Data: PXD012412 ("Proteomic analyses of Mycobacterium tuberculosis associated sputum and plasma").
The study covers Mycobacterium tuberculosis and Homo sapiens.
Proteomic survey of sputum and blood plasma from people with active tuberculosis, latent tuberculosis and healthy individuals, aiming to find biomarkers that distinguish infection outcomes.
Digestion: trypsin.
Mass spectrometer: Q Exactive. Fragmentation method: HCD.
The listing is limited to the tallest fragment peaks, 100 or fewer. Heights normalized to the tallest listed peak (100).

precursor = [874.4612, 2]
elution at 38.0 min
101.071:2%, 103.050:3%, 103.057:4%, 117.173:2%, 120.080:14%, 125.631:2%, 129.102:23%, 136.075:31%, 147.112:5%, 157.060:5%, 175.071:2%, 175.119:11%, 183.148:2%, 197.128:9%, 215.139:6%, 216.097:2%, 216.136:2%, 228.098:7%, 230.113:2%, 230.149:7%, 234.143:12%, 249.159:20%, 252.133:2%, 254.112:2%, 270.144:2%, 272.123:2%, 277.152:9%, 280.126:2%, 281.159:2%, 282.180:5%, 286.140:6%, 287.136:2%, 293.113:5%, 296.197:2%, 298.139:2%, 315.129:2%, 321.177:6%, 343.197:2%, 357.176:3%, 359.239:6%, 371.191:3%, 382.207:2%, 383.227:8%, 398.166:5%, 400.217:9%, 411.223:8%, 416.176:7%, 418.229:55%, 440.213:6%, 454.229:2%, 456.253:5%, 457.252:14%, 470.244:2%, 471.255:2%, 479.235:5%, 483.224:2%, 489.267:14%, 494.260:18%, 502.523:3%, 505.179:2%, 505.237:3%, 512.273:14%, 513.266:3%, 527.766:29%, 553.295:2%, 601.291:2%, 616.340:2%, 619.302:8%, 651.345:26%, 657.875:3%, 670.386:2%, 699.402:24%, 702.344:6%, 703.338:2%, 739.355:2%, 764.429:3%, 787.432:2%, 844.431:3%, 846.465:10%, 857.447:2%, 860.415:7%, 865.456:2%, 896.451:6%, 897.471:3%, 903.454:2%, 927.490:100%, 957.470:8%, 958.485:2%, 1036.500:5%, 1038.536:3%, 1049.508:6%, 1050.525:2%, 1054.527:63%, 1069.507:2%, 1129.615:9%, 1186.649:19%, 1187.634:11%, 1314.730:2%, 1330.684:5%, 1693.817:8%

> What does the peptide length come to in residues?
Residues: 18.

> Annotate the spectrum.
120.080: immonium F
129.102: y1-H2O
147.112: y1
157.060: b2-H2O
175.071: b2
216.136: y2-H2O
228.098: b3-H2O
234.143: y2
254.112: internal-PSS-H2O
272.123: internal-PSS
282.180: internal-PLA
315.129: b4-H2O
321.177: y3
400.217: y4-H2O
416.176: b5-H2O
418.229: y4
471.255: y5-H2O
489.267: y5
553.295: internal-PLAPSS
601.291: b7-H2O
619.302: b7
657.875: y13 2+
699.402: y7
787.432: y16 2+
846.465: y8
865.456: p-H2O 2+
1049.508: b11
1129.615: y11
1186.649: y12
1314.730: y13
1330.684: b14

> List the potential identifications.
SSASTKGPSVFPLAPSSK
Est. probability: 0.99

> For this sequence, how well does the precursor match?
Since the calculated m/z is 874.4649, the error works out to -4.2 ppm.

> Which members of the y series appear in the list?
y1, y2, y3, y4, y5, y7, y8, y11, y12, y13 and y16.

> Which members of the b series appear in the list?
b2, b7, b11 and b14.

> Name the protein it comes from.
Immunoglobulin gamma-1 heavy chain (P0DOX5, Homo sapiens), residues 118 to 135.